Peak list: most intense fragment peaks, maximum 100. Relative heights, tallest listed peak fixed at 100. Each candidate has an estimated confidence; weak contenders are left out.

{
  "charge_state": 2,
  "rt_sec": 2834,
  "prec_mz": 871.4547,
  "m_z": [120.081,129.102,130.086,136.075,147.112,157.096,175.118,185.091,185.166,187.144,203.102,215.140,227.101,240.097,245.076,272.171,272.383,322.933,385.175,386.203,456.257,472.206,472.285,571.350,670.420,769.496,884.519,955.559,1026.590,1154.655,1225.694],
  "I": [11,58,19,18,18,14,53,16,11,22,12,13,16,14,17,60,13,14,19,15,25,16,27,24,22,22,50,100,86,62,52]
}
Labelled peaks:
y1: 175.118
b2-H2O: 185.091
b2: 203.102
y2: 272.171
b4-H2O: 385.175
y4: 472.285
y5: 571.350
y6: 670.420
y7: 769.496
y8: 884.519
y9: 955.559
y10: 1026.590
y11: 1154.655
y12: 1225.694
Suggested sequence: TTEANAQAADVVVTVPR
Confidence: 99%
Chemical formula: C73H124N22O27
Calculated monoisotopic mass: 1740.9006 Da
Backbone bonds with an ion: 12 of 16
Neutral mass: 1740.895 Da

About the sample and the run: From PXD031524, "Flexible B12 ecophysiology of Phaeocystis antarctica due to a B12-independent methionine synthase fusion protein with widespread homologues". Sample from Phaeocystis antarctica. Enzyme: trypsin. The data come from Q Exactive.